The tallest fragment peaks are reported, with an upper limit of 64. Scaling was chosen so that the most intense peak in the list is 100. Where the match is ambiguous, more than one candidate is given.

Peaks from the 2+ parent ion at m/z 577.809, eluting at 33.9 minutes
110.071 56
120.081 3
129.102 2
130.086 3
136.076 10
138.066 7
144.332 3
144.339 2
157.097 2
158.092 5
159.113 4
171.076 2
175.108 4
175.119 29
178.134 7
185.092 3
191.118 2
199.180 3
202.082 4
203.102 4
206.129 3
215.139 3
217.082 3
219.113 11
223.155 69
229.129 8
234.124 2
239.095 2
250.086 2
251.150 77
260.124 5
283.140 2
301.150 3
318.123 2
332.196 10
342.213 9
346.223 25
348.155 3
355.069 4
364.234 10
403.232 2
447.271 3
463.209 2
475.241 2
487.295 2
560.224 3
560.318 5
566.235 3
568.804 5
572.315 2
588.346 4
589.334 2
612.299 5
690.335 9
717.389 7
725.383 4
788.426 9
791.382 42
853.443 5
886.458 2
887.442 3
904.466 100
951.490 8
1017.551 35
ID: HLITLNQC[Carbamidomethyl]R
How sure: 99%
Intensity explained: 71% | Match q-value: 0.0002
Peak labels:
- imm H, 110.07
- y(1)-17, 158.09
- y(1), 175.12
- internal IT, 215.14
- a(2), 223.16
- b(2), 251.15
- y(2)-17, 318.12
- b(3)-18, 346.22
- b(3), 364.23
- b(4)-18, 447.27
- y(3), 463.21
- y(4)-17, 560.22
- p-18^2+, 568.80
- y(5), 690.34
- y(6), 791.38
- y(7)-18, 886.46
- y(7)-17, 887.44
- y(7), 904.47
- y(8), 1017.55

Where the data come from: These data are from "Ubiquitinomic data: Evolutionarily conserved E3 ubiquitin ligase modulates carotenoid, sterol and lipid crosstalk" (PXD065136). Sample origin: Phaffia rhodozyma. Sample conditions: strain: CBS 6938; genotype: wild type; material: cells; time: 12 h culture; extract: K-ε-GG ubiquitin remnant peptide enrichment. Proteins were cut into peptides with trypsin. Note that the data were acquired on Q Exactive HF-X with HCD fragmentation.